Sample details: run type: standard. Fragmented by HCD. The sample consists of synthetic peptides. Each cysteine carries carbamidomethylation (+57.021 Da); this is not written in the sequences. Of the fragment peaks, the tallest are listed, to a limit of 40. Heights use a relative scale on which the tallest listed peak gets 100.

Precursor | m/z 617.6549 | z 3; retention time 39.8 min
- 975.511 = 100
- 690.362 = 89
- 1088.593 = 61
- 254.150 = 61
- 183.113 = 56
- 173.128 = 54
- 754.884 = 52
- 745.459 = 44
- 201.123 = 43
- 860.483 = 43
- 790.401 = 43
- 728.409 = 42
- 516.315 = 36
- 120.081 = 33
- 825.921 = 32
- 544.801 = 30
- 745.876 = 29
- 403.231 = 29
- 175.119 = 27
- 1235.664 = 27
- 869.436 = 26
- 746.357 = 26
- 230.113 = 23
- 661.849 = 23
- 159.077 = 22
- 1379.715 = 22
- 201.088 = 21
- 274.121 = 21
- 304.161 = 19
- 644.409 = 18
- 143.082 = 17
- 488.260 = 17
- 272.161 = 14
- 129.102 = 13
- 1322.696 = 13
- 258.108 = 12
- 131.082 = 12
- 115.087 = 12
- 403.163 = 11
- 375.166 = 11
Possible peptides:
1. LSAAEGSFLDDTKLVER 0.99
PTMs: none | Formula: C80H131N21O29 | Monoisotopic mass: 1849.9422 Da | Intensity explained: 90% | Backbone bonds with an ion: 16 of 16 | Neutral mass: 1849.943 Da
Peaks accounted for: 115.087 (AA-CO internal), 120.081 (immonium F), 131.082 (SA-CO internal), 143.082 (AA internal), 159.077 (SA internal), 173.128 (a2), 175.119 (y1), 183.113 (b2-H2O), 201.088 (AE internal), 201.123 (b2), 230.113 (SAA internal), 254.150 (b3-H2O), 258.108 (AEG internal), 272.161 (b3), 304.161 (y2), 403.231 (y3), 488.260 (y8^2), 516.315 (y4), 544.801 (y9^2), 644.409 (y5), 661.849 (y11^2), 690.362 (y12^2), 745.459 (y6), 745.876 (y13-H2O^2), 754.884 (y13^2), 790.401 (y14^2), 825.921 (y15^2), 860.483 (y7), 869.436 (y16^2), 975.511 (y8), 1088.593 (y9), 1235.664 (y10), 1322.696 (y11), 1379.715 (y12)